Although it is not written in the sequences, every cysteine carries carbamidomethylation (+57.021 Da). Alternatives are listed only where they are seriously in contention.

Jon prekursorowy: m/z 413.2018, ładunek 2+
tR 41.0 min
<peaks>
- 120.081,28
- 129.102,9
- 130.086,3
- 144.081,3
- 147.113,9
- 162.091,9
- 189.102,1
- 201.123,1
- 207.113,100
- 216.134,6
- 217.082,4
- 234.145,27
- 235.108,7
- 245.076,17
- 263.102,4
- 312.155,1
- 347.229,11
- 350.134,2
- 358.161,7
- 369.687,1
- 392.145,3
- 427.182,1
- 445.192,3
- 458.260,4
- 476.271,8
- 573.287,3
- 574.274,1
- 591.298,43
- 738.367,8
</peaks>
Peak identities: 147.11 = y1 +K; 234.15 = y2 +S; 347.23 = y3 +L; 476.27 = y4 +E; 591.30 = y5 +D; 738.37 = y6 +F; 369.69 = y6++; 235.11 = b2 +SF; 350.13 = b3 +D; 129.10 = y1-H2O; 130.09 = y1-NH3; 216.13 = y2-H2O; 458.26 = y4-H2O; 573.29 = y5-H2O; 574.27 = y5-NH3; 207.11 = a2; 201.12 = int. LS; 217.08 = int. DE-CO; 245.08 = int. DE; 263.10 = int. FD; 358.16 = int. DEL; 392.15 = int. FDE; 445.19 = int. DELS; 120.08 = Imm-F
Putative IDs:
1. SFDELSK, 99%
Elemental formula: C36H56N8O14
Calculated monoisotopic mass: 824.3916 Da
Precursor mass error: -3.1 ppm
Intensity explained: 95%
Bond coverage: 6 of 6
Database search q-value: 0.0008
Specificity: one end was not made by the enzyme

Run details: The digest was prepared with trypsin. Peptides were fragmented with HCD and the spectra were recorded on Orbitrap Exploris 480.